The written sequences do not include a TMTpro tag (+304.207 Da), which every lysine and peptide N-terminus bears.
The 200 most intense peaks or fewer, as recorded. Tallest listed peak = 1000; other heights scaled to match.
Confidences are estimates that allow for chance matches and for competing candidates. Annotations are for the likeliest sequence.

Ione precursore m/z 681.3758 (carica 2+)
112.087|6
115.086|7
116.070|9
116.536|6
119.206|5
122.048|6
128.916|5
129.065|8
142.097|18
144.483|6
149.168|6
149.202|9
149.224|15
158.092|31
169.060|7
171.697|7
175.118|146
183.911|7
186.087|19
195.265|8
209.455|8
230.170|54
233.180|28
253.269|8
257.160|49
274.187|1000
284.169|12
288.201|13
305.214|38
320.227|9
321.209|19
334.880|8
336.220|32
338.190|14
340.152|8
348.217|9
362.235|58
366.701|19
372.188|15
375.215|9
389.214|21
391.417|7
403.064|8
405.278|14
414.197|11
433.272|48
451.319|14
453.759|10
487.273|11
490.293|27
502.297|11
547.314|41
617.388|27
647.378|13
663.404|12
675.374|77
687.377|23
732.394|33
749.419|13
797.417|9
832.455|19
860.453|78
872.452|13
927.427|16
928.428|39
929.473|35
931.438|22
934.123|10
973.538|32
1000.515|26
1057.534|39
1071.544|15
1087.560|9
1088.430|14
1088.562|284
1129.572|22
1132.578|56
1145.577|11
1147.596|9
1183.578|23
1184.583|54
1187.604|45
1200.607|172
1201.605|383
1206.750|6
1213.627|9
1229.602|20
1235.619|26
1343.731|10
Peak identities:
* 274.187 = y2
* 1088.562 = b9
* 175.118 = y1
* 860.453 = b7
* 675.374 = b5
* 362.235 = b1
* 257.160 = y2-NH3
* 433.272 = b2
* 547.314 = b4
* 305.214 = whole tag
* 929.473 = y9
* 732.394 = b6
* 973.538 = b8
* 158.092 = y1-NH3
* 490.293 = b3
* 1000.515 = y10
* 687.377 = y6
* 389.214 = y3
* 186.087 = internal-GQ
* 832.455 = a7
* 372.188 = y3-NH3
* 1071.544 = b9-NH3
* 405.278 = a2
* 647.378 = a5
* 872.452 = y8
* 502.297 = y4
* 414.197 = internal-GQLD
* 797.417 = y7-H2O
* 129.065 = internal-AG
* 112.087 = R-NH3 immonium
Candidate peptides:
- GAGGQGQLDVR (0.99)
PTMs: only the fixed ones; Theoretical neutral mass: 1360.7384 Da; Mass error: -1.0 ppm; Cleavages seen: 10 of 10; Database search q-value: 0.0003; From protein: Filamin-C (Flnc, Q8VHX6); Species: Mus musculus; Neutral mass: 1360.737 Da; Order taken from the database: none

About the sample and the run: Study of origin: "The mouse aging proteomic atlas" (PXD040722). This one is from Mus musculus. Sample details: strain: C57BL/6J; genotype: wild type; mixed in run: ages 6, 15, 24 and 30 months. Digestion: trypsin. Instrument used: Orbitrap Fusion Lumos.